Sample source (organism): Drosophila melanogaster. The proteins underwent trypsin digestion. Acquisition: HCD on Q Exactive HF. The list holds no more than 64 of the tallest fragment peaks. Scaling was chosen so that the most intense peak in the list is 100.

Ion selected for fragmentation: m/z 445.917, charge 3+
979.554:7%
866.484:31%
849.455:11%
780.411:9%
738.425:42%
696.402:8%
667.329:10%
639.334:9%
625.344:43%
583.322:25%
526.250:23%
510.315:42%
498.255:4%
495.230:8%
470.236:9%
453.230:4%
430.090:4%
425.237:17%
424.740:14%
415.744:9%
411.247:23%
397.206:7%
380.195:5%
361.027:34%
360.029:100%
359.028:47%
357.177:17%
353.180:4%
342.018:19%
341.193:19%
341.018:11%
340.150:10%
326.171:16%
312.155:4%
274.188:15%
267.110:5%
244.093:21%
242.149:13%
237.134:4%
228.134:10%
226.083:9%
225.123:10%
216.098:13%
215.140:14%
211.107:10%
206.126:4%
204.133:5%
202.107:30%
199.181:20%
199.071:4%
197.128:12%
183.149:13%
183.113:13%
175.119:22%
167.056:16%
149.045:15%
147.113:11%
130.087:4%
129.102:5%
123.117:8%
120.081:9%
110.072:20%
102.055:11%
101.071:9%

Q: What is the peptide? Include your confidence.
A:
1. INELQLDVHVR: 0.99

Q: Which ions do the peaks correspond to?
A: 625.34 = y5 | 510.32 = y4 | 738.43 = y6 | 866.48 = y7 | 411.25 = y3 | 175.12 = y1 | 110.07 = Imm-H | 357.18 = b3 | 425.24 = y7-17^2 | 274.19 = y2 | 424.74 = y7-18^2 | 849.46 = y7-17 | 102.06 = Imm-E | 340.15 = b3-17 | 228.13 = b2 | 211.11 = b2-17 | 101.07 = Imm-Q | 206.13 = y3^2 | 453.23 = b4-17

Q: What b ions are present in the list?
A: b2 and b3.

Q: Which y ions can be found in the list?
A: y1, y2, y3, y4, y5, y6 and y7.